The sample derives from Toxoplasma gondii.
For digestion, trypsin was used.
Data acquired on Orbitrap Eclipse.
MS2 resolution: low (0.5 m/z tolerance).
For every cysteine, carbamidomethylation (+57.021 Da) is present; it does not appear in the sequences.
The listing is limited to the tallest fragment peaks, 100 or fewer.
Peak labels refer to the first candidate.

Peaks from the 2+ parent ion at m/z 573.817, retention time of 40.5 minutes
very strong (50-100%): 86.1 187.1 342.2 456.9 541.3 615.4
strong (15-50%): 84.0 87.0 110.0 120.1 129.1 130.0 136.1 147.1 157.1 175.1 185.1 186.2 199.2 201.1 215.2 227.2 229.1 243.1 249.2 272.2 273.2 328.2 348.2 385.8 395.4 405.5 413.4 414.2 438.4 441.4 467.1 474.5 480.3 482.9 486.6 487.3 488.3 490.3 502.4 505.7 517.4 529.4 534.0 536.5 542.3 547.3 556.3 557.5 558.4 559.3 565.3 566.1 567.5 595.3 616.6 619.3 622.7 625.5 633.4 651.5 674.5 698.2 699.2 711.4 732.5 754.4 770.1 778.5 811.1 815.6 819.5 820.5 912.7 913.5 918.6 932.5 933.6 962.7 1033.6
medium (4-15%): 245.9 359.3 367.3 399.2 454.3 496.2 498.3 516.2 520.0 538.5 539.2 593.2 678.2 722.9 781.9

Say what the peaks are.
136.1 immonium Y, 157.1 y1-H2O, 175.1 y1, 187.1 a2, 215.2 b2, 272.2 b3, 359.3 y3, 438.4 y9 2+, 487.3 y5, 558.4 y6, 615.4 y7, 616.6 y7 isotope, 778.5 y8, 932.5 y10, 1033.6 y11

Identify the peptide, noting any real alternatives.
LTGPYGAGAALR
Confidence: 0.99
Alternative assignments: none

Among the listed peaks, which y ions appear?
y1, y3, y5, y6, y7, y8, y9, y10 and y11.